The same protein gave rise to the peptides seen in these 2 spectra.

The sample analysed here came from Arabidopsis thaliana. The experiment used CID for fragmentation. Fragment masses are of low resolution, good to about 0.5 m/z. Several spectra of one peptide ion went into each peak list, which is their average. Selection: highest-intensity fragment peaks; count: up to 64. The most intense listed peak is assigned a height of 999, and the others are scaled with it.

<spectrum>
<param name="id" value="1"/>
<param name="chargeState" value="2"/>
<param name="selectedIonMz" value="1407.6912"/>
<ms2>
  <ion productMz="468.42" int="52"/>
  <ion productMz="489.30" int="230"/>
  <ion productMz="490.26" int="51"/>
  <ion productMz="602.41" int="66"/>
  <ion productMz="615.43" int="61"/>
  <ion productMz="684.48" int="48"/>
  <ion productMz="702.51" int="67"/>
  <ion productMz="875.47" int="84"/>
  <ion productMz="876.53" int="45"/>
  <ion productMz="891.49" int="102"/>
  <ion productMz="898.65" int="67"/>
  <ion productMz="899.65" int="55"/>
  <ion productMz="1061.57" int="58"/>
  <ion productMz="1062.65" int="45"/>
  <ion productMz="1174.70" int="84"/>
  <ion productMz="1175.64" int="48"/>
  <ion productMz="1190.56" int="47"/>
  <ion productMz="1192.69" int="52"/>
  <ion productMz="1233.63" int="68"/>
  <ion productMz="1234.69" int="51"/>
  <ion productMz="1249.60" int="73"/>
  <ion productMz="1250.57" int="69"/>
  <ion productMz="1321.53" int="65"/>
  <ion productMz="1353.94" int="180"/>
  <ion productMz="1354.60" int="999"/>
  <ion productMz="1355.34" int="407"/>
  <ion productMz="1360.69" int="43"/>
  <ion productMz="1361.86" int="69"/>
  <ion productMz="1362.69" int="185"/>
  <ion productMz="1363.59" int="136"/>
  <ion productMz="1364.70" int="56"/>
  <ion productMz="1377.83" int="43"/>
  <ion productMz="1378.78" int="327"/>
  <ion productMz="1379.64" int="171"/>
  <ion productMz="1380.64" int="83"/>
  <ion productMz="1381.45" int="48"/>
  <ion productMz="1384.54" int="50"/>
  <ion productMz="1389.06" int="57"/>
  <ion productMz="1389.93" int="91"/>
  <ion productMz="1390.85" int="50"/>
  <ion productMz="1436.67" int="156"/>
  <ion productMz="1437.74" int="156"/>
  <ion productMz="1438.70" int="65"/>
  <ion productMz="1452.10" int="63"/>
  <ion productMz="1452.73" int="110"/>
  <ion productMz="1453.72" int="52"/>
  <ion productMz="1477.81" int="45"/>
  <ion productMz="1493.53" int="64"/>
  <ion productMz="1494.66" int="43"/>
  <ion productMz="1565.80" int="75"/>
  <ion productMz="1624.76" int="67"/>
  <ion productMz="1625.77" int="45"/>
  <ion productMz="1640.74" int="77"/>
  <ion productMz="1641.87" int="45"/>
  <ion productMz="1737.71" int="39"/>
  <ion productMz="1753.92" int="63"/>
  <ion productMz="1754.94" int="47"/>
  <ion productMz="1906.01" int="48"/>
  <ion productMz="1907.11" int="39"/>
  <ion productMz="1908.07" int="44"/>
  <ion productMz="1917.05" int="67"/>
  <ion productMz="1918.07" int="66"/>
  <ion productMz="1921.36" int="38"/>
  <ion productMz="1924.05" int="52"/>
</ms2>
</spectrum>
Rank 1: (itraq8)-YFSPVYLFDEGSTISW(ox)IPC(cam)GR (confidence 0.99)
Ions assigned: 468.42 b1 | 489.30 y4 | 490.26 y4 M+1 | 602.41 y5 | 615.43 b2 | 684.48 b3-H2O | 702.51 b3 | 891.49 y7 | 898.65 b5 | 1061.57 b6 | 1062.65 b6 M+1 | 1174.70 b7 | 1192.69 y10 | 1249.60 y11 | 1250.57 y11 M+1 | 1360.69 y12-H2O | 1378.78 y12 | 1379.64 y12 M+1 | 1436.67 b9 | 1437.74 b9 M+1 | 1565.80 b10 | 1640.74 y14 | 1641.87 y14 M+1 | 1753.92 y15 | 1754.94 y15 M+1 | 1906.01 b14-H2O | 1907.11 b14-H2O M+1 | 1917.05 y16 | 1918.07 y16 M+1 | 1924.05 b14

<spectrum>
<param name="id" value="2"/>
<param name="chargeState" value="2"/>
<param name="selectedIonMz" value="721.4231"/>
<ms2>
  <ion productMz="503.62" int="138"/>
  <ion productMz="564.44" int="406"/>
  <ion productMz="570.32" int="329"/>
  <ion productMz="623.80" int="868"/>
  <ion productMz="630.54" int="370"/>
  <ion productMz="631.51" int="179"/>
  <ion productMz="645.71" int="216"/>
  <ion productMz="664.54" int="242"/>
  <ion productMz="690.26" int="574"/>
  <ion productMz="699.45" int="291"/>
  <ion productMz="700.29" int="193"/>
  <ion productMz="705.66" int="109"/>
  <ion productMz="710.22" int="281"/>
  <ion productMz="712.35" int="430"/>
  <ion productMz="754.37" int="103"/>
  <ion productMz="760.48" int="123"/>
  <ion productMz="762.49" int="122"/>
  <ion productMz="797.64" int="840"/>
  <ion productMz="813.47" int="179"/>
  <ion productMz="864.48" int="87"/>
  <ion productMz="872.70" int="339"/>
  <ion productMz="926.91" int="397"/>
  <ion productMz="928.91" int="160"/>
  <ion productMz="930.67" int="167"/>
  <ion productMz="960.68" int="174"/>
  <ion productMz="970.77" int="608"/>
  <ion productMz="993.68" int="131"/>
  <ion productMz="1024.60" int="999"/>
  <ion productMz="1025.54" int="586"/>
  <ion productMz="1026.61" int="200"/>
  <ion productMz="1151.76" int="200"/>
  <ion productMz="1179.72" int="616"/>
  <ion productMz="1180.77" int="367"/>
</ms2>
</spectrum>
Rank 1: (itraq8)-ILVIEGLHPM(ox) (confidence 0.95)
Ions assigned: 570.32 y5 | 630.54 b3 | 631.51 b3 M+1 | 699.45 y6 | 712.35 parent-H2O(2+) | 872.70 b5 | 1024.60 y9 | 1025.54 y9 M+1 | 1151.76 a8 | 1179.72 b8 | 1180.77 b8 M+1

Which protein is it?
Phosphoribulokinase, chloroplastic (At1g32060, P25697).

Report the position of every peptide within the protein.
ILVIEGLHPM (166-175), YFSPVYLFDEGSTISWIPCGR (271-291).

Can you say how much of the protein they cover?
8% of the sequence (31 out of 395 residues).